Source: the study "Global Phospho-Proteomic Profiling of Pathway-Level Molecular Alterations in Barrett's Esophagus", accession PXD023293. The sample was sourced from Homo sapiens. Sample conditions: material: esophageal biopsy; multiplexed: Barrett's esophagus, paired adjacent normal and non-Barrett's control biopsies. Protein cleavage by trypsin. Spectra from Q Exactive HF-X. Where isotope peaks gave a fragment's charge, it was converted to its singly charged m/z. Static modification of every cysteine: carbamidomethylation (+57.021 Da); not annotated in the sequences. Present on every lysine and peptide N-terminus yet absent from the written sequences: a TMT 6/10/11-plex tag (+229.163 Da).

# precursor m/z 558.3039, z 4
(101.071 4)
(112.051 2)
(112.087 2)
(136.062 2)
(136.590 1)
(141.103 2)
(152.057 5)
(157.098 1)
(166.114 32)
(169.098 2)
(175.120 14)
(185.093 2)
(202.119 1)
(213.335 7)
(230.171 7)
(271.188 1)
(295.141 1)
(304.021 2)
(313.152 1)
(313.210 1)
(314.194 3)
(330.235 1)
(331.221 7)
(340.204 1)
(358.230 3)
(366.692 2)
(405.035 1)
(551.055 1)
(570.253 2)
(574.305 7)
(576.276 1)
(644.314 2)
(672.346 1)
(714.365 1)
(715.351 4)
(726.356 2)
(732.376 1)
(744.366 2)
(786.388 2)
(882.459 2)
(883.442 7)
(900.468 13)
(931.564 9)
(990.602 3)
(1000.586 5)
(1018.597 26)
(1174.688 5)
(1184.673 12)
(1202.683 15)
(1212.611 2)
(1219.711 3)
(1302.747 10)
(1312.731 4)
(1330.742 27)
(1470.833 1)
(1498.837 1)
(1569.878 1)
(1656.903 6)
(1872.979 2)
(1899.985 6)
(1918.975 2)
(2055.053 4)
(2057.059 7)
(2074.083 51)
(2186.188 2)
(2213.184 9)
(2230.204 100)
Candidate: QTDKSPSQPAANTDRR
P(correct): 99%
Other contenders: n/a
Mods: only the fixed ones
Chemical formula: C86[13C]8H158N28[15N]2O32
Monoisotopic mass: 2229.1868 Da
Mass error: -0.1 ppm
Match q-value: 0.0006
Organism: Homo sapiens
Neutral mass: 2229.186 Da
Matched peaks:
101.071: Imm-Q
112.087: Imm-R-NH3
141.103: PA-CO internal
157.098: SP-CO internal
166.114: y2++
169.098: PA internal
175.120: y1
185.093: SP internal
230.171: cleaved tag
295.141: PSQ-H2O internal
313.152: PSQ internal
313.210: y2-H2O
314.194: y2-NH3
330.235: a1
331.221: y2
358.230: b1
366.692: y6++
570.253: PAANTD internal
574.305: b3
644.314: y5-NH3
714.365: y6-H2O
715.351: y6-NH3
732.376: y6
786.388: y7-NH3
882.459: y8-H2O
883.442: y8-NH3
900.468: y8
931.564: b4
990.602: a5
1000.586: b5-H2O
1018.597: b5
1174.688: a7
1184.673: b7-H2O
1202.683: b7
1212.611: y11
1302.747: a8
1312.731: b8-H2O
1330.742: b8
1470.833: a10
1498.837: b10
1569.878: b11
1656.903: y13
1872.979: y15
1899.985: b14
2230.204: p